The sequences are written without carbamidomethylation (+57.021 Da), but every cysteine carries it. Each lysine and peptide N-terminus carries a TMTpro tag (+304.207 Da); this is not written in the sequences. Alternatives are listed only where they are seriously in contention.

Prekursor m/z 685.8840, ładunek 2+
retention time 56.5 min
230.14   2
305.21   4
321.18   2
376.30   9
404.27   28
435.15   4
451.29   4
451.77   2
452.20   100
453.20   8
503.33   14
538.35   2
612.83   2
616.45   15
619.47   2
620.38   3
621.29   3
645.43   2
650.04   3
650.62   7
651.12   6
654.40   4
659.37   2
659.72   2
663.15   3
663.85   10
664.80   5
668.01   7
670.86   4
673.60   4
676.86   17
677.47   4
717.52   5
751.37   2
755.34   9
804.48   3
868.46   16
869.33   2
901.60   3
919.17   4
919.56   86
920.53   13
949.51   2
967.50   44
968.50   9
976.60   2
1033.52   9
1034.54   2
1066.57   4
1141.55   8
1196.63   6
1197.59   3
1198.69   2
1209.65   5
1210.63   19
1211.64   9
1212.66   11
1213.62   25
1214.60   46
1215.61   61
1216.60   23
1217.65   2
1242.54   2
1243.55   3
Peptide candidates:
1. VVITSDGGYR	0.99
Monoisotopic mass: 1369.7526 Da
Error: +0.6 ppm
Bond coverage: 9 of 9
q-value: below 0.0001
Protein's organism: Streptomyces formicae
Precursor neutral mass: 1369.753 Da
Ion assignments:
ion	m/z
y4	452.20
y6	654.40
y7	755.34
y8	868.46
y9	967.50
b1	404.27
b2	503.33
b3	616.45
b4	717.52
b5	804.48
b6	919.56
b7	976.60
b8	1033.52
b9	1196.63
y2-NH3	321.18
y9-H2O	949.51
b6-H2O	901.60
a1	376.30
precursor-H2O++	676.86
y4 isotope	453.20
y8 isotope	869.33
b6 isotope	920.53
y9 isotope	968.50
b8 isotope	1034.54
b9 isotope	1197.59

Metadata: Sample source (organism): Streptomyces formicae. The sample was digested using trypsin. Mass spectrometer Orbitrap Eclipse, fragmentation CID. Expect fragment mass errors of up to 0.5 m/z.